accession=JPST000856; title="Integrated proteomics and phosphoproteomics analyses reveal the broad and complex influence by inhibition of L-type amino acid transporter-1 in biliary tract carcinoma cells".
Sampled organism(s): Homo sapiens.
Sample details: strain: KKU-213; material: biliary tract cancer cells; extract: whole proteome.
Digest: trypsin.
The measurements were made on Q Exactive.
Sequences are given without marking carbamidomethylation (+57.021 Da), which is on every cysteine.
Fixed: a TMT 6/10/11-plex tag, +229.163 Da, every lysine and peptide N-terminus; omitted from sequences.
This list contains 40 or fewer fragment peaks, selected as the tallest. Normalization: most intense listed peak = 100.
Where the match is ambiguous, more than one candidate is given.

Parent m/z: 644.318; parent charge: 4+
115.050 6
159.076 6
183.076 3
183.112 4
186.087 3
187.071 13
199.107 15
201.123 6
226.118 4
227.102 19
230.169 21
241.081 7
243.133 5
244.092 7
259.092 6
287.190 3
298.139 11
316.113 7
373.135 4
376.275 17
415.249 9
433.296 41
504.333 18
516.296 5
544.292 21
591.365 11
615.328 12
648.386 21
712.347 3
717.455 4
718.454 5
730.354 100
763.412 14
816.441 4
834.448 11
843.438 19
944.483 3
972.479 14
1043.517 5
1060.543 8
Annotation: 376.275 (y1), 433.296 (y2), 504.333 (y3), 591.365 (y4), 648.386 (y5), 763.412 (y6), 834.448 (y7), 1060.543 (y9), 287.190 (b1), 415.249 (b2), 544.292 (b3), 615.328 (b4), 730.354 (b5), 843.438 (b6), 972.479 (b7), 1043.517 (b8), 816.441 (y7-H2O), 712.347 (b5-H2O), 516.296 (a3), 944.483 (a7), 115.050 (GG internal), 159.076 (SA internal), 186.087 (AGG internal), 187.071 (AD internal), 199.107 (PE-CO internal), 227.102 (PE internal), 241.081 (EE-H2O internal), 243.133 (LE internal), 244.092 (GGE internal), 259.092 (EE internal), 298.139 (PEA internal), 316.113 (EAD internal), 373.135 (GGEE internal), 230.169 (tag ion)
ID: GQEADLEAGGEEVPEAN[+0.9840]GSAGK [0.99]
PTMs: deamidation on N17 | Elemental formula: C101[13C]8H174N26[15N]2O43 | Monoisotopic mass: 2573.2499 Da | Explained intensity: 95% | Cleavages seen: 16 of 21 | Protein: Cell growth-regulating nucleolar protein (LYAR, Q9NX58) | Protein's organism: Homo sapiens | Observed mass: 2573.243 Da | Stretches of unproven order: G9-V13, P14-E15